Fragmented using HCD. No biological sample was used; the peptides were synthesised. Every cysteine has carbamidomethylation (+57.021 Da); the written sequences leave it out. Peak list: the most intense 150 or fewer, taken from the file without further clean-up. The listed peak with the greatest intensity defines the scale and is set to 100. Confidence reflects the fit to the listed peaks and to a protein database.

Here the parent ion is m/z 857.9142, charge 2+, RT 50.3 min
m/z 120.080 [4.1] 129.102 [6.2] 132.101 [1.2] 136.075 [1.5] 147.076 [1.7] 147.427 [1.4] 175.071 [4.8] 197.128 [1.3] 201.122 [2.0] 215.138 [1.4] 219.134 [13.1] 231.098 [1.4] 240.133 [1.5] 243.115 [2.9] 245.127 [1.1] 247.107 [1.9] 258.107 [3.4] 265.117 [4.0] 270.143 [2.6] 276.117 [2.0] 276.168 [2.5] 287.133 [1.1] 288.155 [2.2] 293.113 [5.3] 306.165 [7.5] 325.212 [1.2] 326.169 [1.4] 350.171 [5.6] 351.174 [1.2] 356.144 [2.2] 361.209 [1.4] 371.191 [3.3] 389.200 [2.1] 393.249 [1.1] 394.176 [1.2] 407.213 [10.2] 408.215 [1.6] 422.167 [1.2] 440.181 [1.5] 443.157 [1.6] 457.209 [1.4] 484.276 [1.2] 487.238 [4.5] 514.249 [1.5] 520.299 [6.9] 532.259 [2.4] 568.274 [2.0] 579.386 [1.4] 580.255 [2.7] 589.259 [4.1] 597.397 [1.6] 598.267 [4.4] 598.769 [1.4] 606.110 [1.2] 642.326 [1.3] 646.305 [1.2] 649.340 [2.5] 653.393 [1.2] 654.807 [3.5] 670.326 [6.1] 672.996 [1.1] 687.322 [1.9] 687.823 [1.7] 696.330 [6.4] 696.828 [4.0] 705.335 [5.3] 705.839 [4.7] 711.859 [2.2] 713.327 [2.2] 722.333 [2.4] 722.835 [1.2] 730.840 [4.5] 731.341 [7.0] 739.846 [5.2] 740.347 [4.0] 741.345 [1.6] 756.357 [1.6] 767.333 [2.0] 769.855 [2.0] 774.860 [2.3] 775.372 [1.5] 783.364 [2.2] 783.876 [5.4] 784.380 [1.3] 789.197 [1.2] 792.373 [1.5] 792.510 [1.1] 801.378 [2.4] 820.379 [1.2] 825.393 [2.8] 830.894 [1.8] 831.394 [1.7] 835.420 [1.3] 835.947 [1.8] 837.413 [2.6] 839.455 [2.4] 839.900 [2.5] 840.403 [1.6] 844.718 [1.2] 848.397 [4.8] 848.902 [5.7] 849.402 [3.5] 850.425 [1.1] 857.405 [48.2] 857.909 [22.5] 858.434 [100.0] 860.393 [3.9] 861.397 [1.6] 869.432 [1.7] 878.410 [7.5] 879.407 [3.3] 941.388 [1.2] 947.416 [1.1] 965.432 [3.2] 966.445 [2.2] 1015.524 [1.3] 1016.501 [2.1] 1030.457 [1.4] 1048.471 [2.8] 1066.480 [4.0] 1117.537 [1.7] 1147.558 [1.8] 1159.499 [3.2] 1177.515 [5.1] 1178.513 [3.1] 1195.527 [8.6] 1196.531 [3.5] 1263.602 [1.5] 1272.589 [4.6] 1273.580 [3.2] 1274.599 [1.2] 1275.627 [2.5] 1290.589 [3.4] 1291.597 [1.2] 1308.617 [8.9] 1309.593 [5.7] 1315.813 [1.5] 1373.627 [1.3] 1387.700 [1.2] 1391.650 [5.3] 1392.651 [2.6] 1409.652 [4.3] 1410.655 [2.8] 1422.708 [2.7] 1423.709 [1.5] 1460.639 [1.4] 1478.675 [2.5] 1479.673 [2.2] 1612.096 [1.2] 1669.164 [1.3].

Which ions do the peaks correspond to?
132.10 (y1), 219.13 (y2), 306.17 (y3), 407.21 (y4), 520.30 (y5), 649.34 (y6), 837.41 (y8), 1147.56 (y10), 1275.63 (y11), 1422.71 (y12), 711.86 (y12(2+)), 293.11 (b2), 440.18 (b3), 568.27 (b4), 731.34 (b5), 878.41 (b6), 965.43 (b7), 1066.48 (b8), 1195.53 (b9), 598.27 (b9(2+)), 1308.62 (b10), 654.81 (b10(2+)), 1409.65 (b11), 705.34 (b11(2+)), 792.37 (b13(2+)), 201.12 (y2-H2O), 288.16 (y3-H2O), 389.20 (y4-H2O), 422.17 (b3-H2O), 713.33 (b5-H2O), 860.39 (b6-H2O), 947.42 (b7-H2O), 1048.47 (b8-H2O), 1177.52 (b9-H2O), 589.26 (b9-H2O(2+)), 1290.59 (b10-H2O), 646.31 (b10-NH3(2+)), 1391.65 (b11-H2O), 696.33 (b11-H2O(2+)), 1478.68 (b12-H2O), 739.85 (b12-H2O(2+)), 783.36 (b13-H2O(2+)), 265.12 (a2), 848.90 (p-H2O(2+)), 857.91 (p(2+)), 147.08 (int. SS-CO), 175.07 (int. SS), 197.13 (int. LT-H2O), 215.14 (int. LT), 231.10 (int. TE), 258.11 (int. TSS-H2O), 276.12 (int. TSS), 276.17 (int. FK), 120.08 (immonium F), 136.08 (immonium Y), 408.22 (y4 M+1), 598.77 (b9(2+) M+1), 696.83 (b11-H2O(2+) M+1), 705.84 (b11(2+) M+1), 740.35 (b12-H2O(2+) M+1), 849.40 (p-H2O(2+) M+1), 861.40 (b6-H2O M+1), 879.41 (b6 M+1), 1178.51 (b9-H2O M+1), 1196.53 (b9 M+1), 1291.60 (b10-H2O M+1), 1392.65 (b11-H2O M+1), 1410.66 (b11 M+1), 1423.71 (y12 M+1), 1479.67 (b12-H2O M+1)

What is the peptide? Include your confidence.
EYFKYFSTELTSSL, confident

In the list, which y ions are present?
y1, y2, y3, y4, y5, y6, y8, y10, y11 and y12.

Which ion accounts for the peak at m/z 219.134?
m/z 219.134: y2, the last 2 residues (SL), charge 1+.

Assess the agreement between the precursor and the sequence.
Error 0.0 ppm vs. calculated m/z 857.9142.